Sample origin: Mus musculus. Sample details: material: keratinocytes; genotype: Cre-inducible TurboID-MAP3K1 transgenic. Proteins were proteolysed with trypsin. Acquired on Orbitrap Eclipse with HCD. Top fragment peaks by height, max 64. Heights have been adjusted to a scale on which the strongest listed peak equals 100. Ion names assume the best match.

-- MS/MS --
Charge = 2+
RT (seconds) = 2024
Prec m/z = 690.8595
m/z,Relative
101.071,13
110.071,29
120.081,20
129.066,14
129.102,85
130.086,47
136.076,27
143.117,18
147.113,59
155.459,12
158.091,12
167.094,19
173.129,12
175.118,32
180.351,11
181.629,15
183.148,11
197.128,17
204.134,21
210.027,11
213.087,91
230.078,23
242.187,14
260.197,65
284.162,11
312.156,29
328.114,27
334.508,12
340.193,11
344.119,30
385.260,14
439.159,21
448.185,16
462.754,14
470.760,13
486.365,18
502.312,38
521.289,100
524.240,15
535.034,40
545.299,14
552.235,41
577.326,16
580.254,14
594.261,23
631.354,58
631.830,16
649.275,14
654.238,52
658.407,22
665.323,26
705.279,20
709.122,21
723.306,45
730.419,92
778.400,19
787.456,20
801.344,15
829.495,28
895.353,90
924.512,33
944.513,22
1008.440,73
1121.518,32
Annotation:
y1 +K: 147.113
y4 +AQR: 502.312
y5 +E: 631.354
y6 +V: 730.419
y7 +V: 829.495
y8 +D: 944.513
y9 2+ +P: 521.289
b5: 552.235
y1-H2O: 129.102
y1-NH3: 130.086
a2: 197.128
a3: 312.156
a5: 524.240
internal-DPD: 328.114
Imm-Q: 101.071
Assignment: (pyro)-QIDPDVVEAQRK (confidence 99%)
Error: -0.0 ppm | Intensity explained: 35% | Bonds covered: 7 of 11 | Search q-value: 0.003 | From protein: Deubiquitinating protein VCPIP1 (Vcpip1, Q8CDG3) | Protein's organism: Mus musculus